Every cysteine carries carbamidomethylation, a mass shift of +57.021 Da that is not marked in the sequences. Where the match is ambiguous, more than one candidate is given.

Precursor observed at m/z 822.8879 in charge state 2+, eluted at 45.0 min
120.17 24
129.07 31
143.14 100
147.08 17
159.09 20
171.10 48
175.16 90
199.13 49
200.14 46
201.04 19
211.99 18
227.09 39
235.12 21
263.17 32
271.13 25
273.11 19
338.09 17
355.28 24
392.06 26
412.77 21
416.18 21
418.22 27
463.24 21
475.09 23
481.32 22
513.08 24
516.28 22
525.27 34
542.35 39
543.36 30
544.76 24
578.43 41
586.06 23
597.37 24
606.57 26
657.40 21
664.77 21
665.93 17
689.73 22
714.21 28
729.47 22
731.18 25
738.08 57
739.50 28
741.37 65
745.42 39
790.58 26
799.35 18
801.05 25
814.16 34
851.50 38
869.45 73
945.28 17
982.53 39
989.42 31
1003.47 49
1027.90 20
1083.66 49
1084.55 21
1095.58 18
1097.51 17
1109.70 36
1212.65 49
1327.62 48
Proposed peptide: AVFDETLQYCKDR (99%)
Molecular formula: C71H109N19O24S
Theoretical neutral mass: 1643.7614 Da
Backbone bonds with an ion: 10 of 12
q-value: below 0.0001
Neutral mass: 1643.761 Da
Residues the ladder does not order: A1-V2, K11-D12
Peak assignments: 175.16 (y1) | 418.22 (y3) | 578.43 (y4) | 741.37 (y5) | 869.45 (y6) | 982.53 (y7) | 1083.66 (y8) | 542.35 (y8(2+)) | 1212.65 (y9) | 1327.62 (y10) | 738.08 (y11(2+)) | 171.10 (b2) | 416.18 (b4-NH3) | 143.14 (a2) | 814.16 (precursor-H2O(2+)) | 120.17 (Imm-F) | 1084.55 (y8 M+1)

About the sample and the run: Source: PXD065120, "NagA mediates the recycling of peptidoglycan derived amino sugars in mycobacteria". The sample is from Mycolicibacterium smegmatis. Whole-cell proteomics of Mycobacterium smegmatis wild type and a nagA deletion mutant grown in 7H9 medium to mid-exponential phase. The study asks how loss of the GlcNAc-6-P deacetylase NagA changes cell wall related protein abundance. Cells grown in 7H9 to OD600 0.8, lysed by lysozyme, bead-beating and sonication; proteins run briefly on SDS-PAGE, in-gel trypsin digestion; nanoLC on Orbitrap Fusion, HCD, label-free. enzyme=trypsin. For these measurements the instrument was Orbitrap Fusion. Fragment m/z values are accurate only to about 0.5.